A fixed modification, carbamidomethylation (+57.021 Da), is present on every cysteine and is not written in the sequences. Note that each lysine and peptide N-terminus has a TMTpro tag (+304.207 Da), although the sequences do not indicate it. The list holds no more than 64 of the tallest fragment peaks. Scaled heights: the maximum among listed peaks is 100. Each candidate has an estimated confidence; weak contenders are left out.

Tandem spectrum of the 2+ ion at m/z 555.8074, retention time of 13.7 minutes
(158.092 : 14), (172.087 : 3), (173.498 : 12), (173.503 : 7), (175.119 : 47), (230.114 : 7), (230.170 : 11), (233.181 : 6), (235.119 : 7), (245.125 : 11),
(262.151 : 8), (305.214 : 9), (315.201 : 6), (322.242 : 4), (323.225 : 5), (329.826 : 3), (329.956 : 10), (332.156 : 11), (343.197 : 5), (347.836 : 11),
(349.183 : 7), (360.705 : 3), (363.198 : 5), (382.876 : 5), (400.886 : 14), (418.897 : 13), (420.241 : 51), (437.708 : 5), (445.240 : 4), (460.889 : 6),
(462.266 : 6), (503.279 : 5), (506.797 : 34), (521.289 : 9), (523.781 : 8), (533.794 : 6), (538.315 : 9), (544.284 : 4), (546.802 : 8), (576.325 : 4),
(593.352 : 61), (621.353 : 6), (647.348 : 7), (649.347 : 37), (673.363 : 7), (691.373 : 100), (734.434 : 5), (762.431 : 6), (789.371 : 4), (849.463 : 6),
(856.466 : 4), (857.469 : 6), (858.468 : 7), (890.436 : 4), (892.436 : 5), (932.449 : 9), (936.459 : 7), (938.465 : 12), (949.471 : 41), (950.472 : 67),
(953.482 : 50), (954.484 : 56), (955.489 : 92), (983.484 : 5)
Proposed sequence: DTQISSR - 99%
Modified residues: only the fixed ones; Formula: C39[13C]7H80N12[15N]2O17; Calculated mass: 1109.6001 Da; Precursor mass error: +0.1 ppm; Bond coverage: 6 of 6; From protein: Neurofascin (Nfasc, P97685); Location: 397-403; Neutral mass: 1109.600 Da; Residues the ladder does not order: none
What each peak is: 158.092 [y1-NH3], 175.119 [y1], 245.125 [y2-NH3], 262.151 [y2], 305.214 [whole tag], 332.156 [y3-NH3], 343.197 [int TQI], 349.183 [y3], 420.241 [b1], 445.240 [y4-NH3], 462.266 [y4], 503.279 [b2-H2O], 521.289 [b2], 546.802 [precursor-H2O^2+], 621.353 [a3], 649.347 [b3], 673.363 [y6-H2O], 691.373 [y6], 734.434 [a4], 762.431 [b4], 849.463 [b5]

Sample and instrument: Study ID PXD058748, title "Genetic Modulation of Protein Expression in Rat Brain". In terms of species, the sample is from Rattus norvegicus. Sample details: material: whole brain. The enzyme used for digestion was trypsin. Mass spectrometer Orbitrap Fusion, fragmentation HCD.